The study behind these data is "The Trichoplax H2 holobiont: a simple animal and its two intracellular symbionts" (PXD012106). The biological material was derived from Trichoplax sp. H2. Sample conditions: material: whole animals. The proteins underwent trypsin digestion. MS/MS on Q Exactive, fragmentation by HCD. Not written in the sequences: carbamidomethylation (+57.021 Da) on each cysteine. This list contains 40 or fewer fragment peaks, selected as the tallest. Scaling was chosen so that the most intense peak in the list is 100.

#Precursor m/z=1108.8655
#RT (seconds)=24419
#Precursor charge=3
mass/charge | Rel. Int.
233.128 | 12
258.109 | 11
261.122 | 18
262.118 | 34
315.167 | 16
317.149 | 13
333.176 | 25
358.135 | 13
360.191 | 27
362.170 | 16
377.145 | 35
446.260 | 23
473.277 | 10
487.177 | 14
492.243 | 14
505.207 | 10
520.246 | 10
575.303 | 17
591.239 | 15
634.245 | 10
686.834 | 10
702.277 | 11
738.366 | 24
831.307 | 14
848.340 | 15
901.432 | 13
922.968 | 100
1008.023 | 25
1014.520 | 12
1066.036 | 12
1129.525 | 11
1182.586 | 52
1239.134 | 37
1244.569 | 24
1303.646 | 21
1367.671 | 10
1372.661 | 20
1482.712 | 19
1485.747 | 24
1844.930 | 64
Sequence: DVFNDQEIFSDGIPYVLKDDLYYEIEGK [0.99]
PTMs: none
Precursor error: -0.5 ppm
Cleavages seen: 16 of 27
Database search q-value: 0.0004
Neutral mass: 3323.575 Da
Stretches of unproven order: D1-F3, N4-D5, F9-D11, G12-I13, P14-V16, E26-K28
Fragment matches:
  333.176 y3
  446.260 y4
  575.303 y5
  738.366 y6
  901.432 y7
  1014.520 y8
  1244.569 y10
  1372.661 y11
  686.834 y11²⁺
  1485.747 y12
  1844.930 y15
  922.968 y15²⁺
  1008.023 y17²⁺
  1182.586 y20²⁺
  1239.134 y21²⁺
  1303.646 y22²⁺
  1367.671 y23²⁺
  362.170 b3
  591.239 b5
  848.340 b7
  315.167 y3-H2O
  702.277 b6-NH3
  831.307 b7-NH3
  233.128 internal PY-CO
  258.109 internal QE
  261.122 internal PY
  262.118 internal FN
  358.135 internal NDQ
  360.191 internal PYV
  377.145 internal FND
  473.277 internal IPYV
  487.177 internal NDQE
  505.207 internal FNDQ